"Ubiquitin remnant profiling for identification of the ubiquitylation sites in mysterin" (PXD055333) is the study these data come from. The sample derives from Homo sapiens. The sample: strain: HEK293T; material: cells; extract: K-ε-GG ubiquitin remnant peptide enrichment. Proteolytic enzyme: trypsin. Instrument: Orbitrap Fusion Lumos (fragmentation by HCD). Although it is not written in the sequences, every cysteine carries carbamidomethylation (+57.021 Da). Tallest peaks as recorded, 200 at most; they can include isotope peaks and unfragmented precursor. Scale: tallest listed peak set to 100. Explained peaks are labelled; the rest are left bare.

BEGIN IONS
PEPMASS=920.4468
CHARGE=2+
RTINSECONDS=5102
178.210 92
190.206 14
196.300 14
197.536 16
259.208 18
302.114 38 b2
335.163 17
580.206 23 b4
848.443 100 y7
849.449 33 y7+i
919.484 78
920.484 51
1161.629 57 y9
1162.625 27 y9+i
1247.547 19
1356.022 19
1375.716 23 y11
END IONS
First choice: DWYDVK[+114.0429]APAMFNIR [90%]
Mods: a diglycine remnant of ubiquitin on K6 | Molecular formula: C84H122N22O23S | Calculated monoisotopic mass: 1838.8774 Da | Backbone bonds with an ion: 5 of 13 | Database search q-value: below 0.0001 | Organism: Homo sapiens | Neutral mass: 1838.879 Da | Residues the ladder does not order: D1-W2, K6-A7, P8-R14